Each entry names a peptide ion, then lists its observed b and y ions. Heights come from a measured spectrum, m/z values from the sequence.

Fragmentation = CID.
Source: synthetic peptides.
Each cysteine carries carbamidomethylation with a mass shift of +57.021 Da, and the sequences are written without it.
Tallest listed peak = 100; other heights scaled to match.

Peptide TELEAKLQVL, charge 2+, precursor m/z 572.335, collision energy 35
231.17 , 48 y2
344.18 , 12 b3
359.23 , 3 y3
457.25 , 30 b8++
472.31 , 7 y4
473.22 , 20 b4
506.79 , 83 b9++
521.81 , 2 y9++
544.26 , 34 b5
600.41 , 14 y5
671.45 , 26 y6
672.36 , 15 b6
785.44 , 7 b7
800.49 , 27 y7
913.50 , 100 b8
1012.57 , 14 b9

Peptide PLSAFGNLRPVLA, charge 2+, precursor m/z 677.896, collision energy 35
203.14 , 2 y2
211.14 , 8 b2
298.18 , 10 b3
369.21 , 11 b4
399.26 , 25 y4
478.77 , 6 b9++
516.28 , 15 b5
527.30 , 8 b10++
529.31 , 3 y10++
555.36 , 43 y5
572.83 , 3 y11++
573.30 , 5 b6
576.83 , 47 b11++
629.37 , 3 y12++
633.37 , 100 b12++
668.45 , 22 y6
687.35 , 2 b7
782.49 , 19 y7
800.43 , 12 b8
839.51 , 81 y8
956.53 , 65 b9
986.58 , 54 y9
1057.62 , 18 y10
1144.65 , 72 y11
1152.65 , 6 b11
1257.73 , 5 y12

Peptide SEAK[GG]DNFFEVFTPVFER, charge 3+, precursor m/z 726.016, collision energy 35
217.08 , 3 b2
288.12 , 4 b3
304.16 , 1 y2
324.18 , 9 y5++
374.70 , 6 y6++
448.24 , 4 y7++
451.23 , 8 y3
453.70 , 2 b7++
497.77 , 4 y8++
527.24 , 7 b8++
530.26 , 9 b4
550.30 , 6 y4
562.29 , 3 y9++
591.76 , 19 b9++
635.83 , 11 y10++
641.29 , 66 b10++
645.28 , 8 b5
647.35 , 100 y5
709.36 , 12 y11++
714.83 , 20 b11++
748.40 , 68 y6
759.33 , 5 b6
765.35 , 35 b12++
766.38 , 42 y12++
813.88 , 4 b13++
823.90 , 3 y13++
863.41 , 9 b14++
895.47 , 66 y7
906.40 , 12 b7
944.97 , 6 y14++
980.48 , 6 y15++
994.54 , 18 y8
1001.47 , 6 b16++
1053.46 , 12 b8
1123.58 , 5 y9
1182.51 , 10 b9
1281.57 , 7 b10
1428.64 , 2 b11
1529.69 , 2 b12

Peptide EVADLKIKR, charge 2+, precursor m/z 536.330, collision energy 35
175.12 , 36 y1
229.12 , 7 b2
303.21 , 14 y2
329.24 , 93 y5++
386.76 , 21 y6++
415.18 , 14 b4
416.30 , 50 y3
422.27 , 100 y7++
471.81 , 57 y8++
544.39 , 43 y4
657.48 , 64 y5
769.45 , 14 b7
772.50 , 29 y6
843.54 , 50 y7
897.54 , 21 b8

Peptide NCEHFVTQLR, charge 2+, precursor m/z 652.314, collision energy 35
275.08 , 19 b2
288.20 , 7 y2
404.12 , 20 b3
416.26 , 10 y3
450.76 , 27 y7++
508.72 , 1 b8++
515.28 , 9 y8++
517.31 , 75 y4
541.18 , 34 b4
565.26 , 3 b9++
595.29 , 47 y9++
616.38 , 81 y5
688.25 , 38 b5
763.45 , 100 y6
787.32 , 47 b6
888.37 , 8 b7
900.51 , 98 y7
1016.43 , 7 b8
1029.55 , 47 y8
1129.51 , 12 b9

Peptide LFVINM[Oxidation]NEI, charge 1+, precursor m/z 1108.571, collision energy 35
360.23 , 2 b3
375.19 , 5 y3
473.31 , 3 b4
522.22 , 11 y4
587.36 , 4 b5
636.27 , 63 y5
734.39 , 15 b6
749.35 , 37 y6
848.43 , 45 b7
977.48 , 100 b8
995.49 , 5 y8

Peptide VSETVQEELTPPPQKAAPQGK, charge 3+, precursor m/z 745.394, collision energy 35
417.20 , 3 b4
429.25 , 3 y4
462.77 , 1 y9++
500.28 , 2 y5
511.29 , 7 y10++
516.27 , 4 b5
559.82 , 100 y11++
571.32 , 2 y6
610.34 , 22 y12++
644.33 , 2 b6
666.89 , 7 y13++
731.41 , 9 y14++
773.37 , 2 b7
795.93 , 17 y15++
859.96 , 40 y16++
902.41 , 1 b8
903.47 , 3 b17++
909.49 , 13 y17++
960.02 , 18 y18++
1015.49 , 9 b9
1024.54 , 18 y19++
1068.05 , 9 y20++
1116.54 , 8 b10
1118.63 , 3 y11

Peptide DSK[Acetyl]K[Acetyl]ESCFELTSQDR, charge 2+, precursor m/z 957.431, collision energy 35
290.15 , 4 y2
373.17 , 10 b3
418.20 , 13 y3
505.24 , 63 y4
543.28 , 18 b4
606.28 , 100 y5
654.79 , 11 b10++
672.32 , 32 b5
719.37 , 68 y6
759.35 , 11 b6
771.35 , 9 y12++
848.41 , 32 y7
856.40 , 20 y13++
899.92 , 7 y14++
919.38 , 11 b7
995.48 , 25 y8
1066.45 , 17 b8
1155.51 , 31 y9
1195.49 , 28 b9
1242.54 , 80 y10
1308.58 , 55 b10
1371.58 , 54 y11
1409.63 , 57 b11
1496.66 , 7 b12
1541.69 , 19 y12
1624.72 , 5 b13
1739.74 , 5 b14

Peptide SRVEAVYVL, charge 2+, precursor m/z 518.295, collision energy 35
231.17 , 5 y2
394.23 , 20 y3
403.21 , 11 b7++
452.75 , 100 b8++
472.25 , 1 b4
543.29 , 1 b5
642.36 , 31 b6
805.42 , 22 b7
904.49 , 11 b8

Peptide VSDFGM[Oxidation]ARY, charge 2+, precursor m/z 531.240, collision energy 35
182.08 , 7 y1
187.11 , 20 b2
302.13 , 26 b3
338.18 , 17 y2
380.68 , 4 y6++
409.22 , 29 y3
438.19 , 31 y7++
440.70 , 56 b8++
449.20 , 23 b4
481.71 , 23 y8++
506.22 , 7 b5
556.25 , 16 y4
613.28 , 100 y5
653.26 , 9 b6
724.30 , 6 b7
760.34 , 52 y6
875.37 , 92 y7
880.40 , 19 b8
962.40 , 29 y8

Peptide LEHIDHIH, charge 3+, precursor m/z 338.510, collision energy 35
156.08 , 26 y1
203.61 , 8 y3++
243.13 , 22 b2
261.13 , 10 y4++
269.16 , 6 y2
304.66 , 7 b5++
317.67 , 14 y5++
373.19 , 7 b6++
380.19 , 7 b3
386.20 , 100 y6++
406.22 , 16 y3
429.73 , 5 b7++
450.72 , 79 y7++
521.25 , 10 y4
608.30 , 2 b5
634.33 , 9 y5
745.36 , 3 b6